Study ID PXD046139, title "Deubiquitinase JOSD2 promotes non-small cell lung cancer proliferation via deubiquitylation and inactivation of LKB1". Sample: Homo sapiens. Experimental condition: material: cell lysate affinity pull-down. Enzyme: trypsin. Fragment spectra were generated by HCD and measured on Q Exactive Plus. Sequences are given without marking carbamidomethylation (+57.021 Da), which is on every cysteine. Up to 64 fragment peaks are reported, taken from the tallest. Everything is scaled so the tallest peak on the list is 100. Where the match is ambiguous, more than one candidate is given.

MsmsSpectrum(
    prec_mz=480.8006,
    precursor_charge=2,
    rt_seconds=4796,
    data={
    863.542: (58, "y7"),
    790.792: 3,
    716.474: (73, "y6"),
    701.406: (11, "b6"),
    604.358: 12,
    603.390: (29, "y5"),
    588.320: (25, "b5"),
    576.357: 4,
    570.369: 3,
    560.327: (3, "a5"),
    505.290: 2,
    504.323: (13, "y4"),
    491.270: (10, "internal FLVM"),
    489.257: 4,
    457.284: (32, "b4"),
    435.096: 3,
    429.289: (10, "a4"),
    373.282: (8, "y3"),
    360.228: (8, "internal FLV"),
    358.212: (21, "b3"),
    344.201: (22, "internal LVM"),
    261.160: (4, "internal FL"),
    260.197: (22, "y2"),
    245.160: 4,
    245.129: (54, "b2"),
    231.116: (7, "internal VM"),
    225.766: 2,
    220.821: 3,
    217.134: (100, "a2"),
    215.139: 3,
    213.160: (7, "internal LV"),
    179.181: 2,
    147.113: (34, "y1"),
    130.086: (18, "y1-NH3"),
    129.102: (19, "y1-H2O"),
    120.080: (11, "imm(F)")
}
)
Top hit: PFLVMIIK
P(correct): 99%
Mods: none | Calculated monoisotopic mass: 959.5878 Da | Bond coverage: 7 of 7 | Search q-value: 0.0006 | Taxon: Homo sapiens | Observed mass: 959.587 Da | Residues the ladder does not order: none